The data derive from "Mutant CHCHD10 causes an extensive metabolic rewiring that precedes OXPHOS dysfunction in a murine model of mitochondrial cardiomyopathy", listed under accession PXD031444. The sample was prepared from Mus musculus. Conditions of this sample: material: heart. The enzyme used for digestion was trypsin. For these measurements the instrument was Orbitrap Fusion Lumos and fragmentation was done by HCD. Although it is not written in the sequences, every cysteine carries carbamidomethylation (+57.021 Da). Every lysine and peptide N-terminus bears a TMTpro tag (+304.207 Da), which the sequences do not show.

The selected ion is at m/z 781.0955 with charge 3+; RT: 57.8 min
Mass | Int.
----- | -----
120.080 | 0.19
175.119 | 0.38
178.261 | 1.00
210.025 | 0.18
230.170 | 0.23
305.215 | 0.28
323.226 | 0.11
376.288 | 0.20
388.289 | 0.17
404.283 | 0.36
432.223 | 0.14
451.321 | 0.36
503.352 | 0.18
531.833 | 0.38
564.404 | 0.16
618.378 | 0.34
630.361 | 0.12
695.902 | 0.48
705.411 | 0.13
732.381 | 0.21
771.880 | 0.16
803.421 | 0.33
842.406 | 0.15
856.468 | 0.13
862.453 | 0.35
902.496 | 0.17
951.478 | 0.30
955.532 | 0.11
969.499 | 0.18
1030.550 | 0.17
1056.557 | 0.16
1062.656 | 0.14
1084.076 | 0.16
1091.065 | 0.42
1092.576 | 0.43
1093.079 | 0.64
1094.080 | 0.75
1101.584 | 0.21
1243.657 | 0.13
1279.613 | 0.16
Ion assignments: [(175.119, "y1"), (432.223, "y3"), (630.361, "y5"), (1062.656, "y6"), (531.833, "y6^2"), (695.902, "y9^2"), (862.453, "y12^2"), (969.499, "y14^2"), (404.283, "b1"), (503.352, "b2"), (618.378, "b3"), (705.411, "b4"), (951.478, "b6"), (1279.613, "b9"), (856.468, "b10^2"), (955.532, "b12^2"), (1084.076, "b14^2"), (376.288, "a1"), (305.215, "tag ion")]
Candidate: VVDSMDNVDKVVQER [0.99]
Backbone bonds with an ion: 9 of 14; Measured neutral mass: 2340.265 Da; Order taken from the database: M5-D6, N7-D9, Q13-E14